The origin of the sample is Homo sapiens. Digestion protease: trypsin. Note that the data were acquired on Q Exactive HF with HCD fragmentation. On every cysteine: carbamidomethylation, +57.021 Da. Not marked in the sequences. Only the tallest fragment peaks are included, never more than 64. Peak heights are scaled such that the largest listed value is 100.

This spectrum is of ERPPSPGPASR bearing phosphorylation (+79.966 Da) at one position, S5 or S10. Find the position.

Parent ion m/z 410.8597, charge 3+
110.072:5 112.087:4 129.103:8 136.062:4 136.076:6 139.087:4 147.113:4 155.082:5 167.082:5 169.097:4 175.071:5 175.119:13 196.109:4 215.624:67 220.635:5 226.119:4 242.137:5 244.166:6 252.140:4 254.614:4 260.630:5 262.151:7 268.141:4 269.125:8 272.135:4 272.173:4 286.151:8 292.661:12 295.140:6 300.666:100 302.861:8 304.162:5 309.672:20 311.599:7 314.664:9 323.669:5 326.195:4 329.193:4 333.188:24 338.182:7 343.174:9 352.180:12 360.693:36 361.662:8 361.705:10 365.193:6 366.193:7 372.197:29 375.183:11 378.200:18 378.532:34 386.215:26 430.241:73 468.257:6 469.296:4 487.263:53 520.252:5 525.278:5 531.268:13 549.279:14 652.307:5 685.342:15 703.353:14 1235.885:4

Judged by y4++ at 215.624, y4 at 430.241 and y5 at 487.263, the fit is to S5 and not to S10. ERPPS[+79.9663]PGPASR, with S5 as the site.

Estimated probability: 0.99
Peaks accounted for: 175.119 y1 +R, 262.151 y2 +S, 333.188 y3 +A, 430.241 y4 +P, 215.624 y4++, 487.263 y5 +G, 292.661 y6++ +P, 286.151 b2 +ER, 268.141 b2-H2O, 269.125 b2-NH3, 365.193 b3-H2O, 549.279 b5-H3PO4, 323.669 b6-H3PO4++, 703.353 b7-H3PO4, 352.180 b7-H3PO4++, 378.200 precursor-H3PO4+++, 155.082 int PG, 169.097 int PA, 226.119 int GPA, 112.087 imm(R-NH3)